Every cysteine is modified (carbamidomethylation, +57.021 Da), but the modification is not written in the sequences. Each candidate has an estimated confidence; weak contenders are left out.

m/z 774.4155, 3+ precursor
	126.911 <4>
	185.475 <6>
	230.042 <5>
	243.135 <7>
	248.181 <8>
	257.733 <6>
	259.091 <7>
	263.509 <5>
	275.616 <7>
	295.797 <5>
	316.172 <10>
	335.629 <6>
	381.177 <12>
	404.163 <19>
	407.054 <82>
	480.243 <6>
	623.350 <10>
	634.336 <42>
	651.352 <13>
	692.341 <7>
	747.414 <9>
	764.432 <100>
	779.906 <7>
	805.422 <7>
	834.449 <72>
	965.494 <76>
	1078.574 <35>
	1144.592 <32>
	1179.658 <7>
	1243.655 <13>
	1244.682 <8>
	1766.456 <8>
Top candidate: AEVTHLLPPGEVIMSITNFPR - 0.90
Modifications: none
Mass error: -0.1 ppm
Backbone bonds with an ion: 8 of 20
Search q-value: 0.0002
Protein: Glutamate--cysteine ligase (LOC113492726, A0A7E5VCZ2)
Taxon: Trichoplusia ni
Neutral mass: 2320.225 Da
Order not shown by the fragments: A1-L6, P8-E11, T17-R21
Annotation:
	126.911 <4> ?
	185.475 <6> ?
	230.042 <5> ?
	243.135 <7> ?
	248.181 <8> ?
	257.733 <6> ?
	259.091 <7> ?
	263.509 <5> ?
	275.616 <7> ?
	295.797 <5> ?
	316.172 <10> ?
	335.629 <6> ?
	381.177 <12> int(PPGE)
	404.163 <19> ?
	407.054 <82> ?
	480.243 <6> int(PPGEV)
	623.350 <10> a_6
	634.336 <42> y_5
	651.352 <13> b_6
	692.341 <7> ?
	747.414 <9> y_6
	764.432 <100> b_7
	779.906 <7> ?
	805.422 <7> ?
	834.449 <72> y_7
	965.494 <76> y_8
	1078.574 <35> y_9
	1144.592 <32> b_11
	1179.658 <7> ?
	1243.655 <13> b_12
	1244.682 <8> ?
	1766.456 <8> ?

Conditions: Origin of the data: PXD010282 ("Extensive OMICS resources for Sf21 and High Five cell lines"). Species in the dataset: Spodoptera frugiperda and Trichoplusia ni. Recorded for this sample: strain: High Five; material: cells; extract: tryptic peptides, high pH reversed-phase prefractionated; method: MaxQuant Andromeda peak list, HCD FTMS. For digestion, trypsin was used. Fragment peaks have been charge-reduced to 1+ wherever their charge could be determined.